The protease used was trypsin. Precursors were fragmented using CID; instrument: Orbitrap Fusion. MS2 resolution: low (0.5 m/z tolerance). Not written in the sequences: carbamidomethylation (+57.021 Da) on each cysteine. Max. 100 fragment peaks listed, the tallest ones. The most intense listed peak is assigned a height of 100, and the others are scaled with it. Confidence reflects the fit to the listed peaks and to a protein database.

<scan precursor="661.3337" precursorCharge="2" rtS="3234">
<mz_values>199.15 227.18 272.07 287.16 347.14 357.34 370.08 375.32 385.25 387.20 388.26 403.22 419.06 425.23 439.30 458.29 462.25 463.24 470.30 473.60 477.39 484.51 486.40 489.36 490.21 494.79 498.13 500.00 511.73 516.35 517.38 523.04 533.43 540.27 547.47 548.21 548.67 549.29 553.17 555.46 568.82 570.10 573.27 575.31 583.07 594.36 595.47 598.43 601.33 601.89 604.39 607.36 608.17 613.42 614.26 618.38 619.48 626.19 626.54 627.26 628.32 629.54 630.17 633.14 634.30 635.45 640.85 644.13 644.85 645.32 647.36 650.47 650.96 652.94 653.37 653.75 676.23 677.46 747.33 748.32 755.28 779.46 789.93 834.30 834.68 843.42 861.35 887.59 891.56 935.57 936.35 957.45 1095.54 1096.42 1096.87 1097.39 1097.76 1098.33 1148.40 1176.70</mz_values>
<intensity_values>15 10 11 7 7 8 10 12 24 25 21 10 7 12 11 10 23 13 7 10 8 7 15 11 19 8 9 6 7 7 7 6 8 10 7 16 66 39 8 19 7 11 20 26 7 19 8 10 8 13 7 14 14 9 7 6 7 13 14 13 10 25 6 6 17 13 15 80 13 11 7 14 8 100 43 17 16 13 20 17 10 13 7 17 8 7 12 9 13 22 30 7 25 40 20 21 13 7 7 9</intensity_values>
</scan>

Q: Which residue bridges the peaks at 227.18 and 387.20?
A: Here the gap is 160.02, a match for cysteine (C) with carbamidomethylation with its residue mass of 160.03.

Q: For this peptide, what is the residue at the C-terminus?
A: K = lysine.

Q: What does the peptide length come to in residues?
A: 12 residues.

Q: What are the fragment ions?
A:
* 347.14 = y_3
* 462.25 = y_4
* 676.23 = y_6
* 834.30 = y_8
* 935.57 = y_9
* 1095.54 = y_10
* 548.67 = y_10^2
* 227.18 = b_2
* 387.20 = b_3
* 470.30 = b_4-H2O
* 843.42 = b_8-NH3
* 957.45 = b_9-H2O
* 199.15 = a_2
* 618.38 = a_6
* 575.31 = b_5 or y_5
* 747.33 = y_7 or b_7

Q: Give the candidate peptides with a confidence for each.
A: LICTSATLDAEK [99%]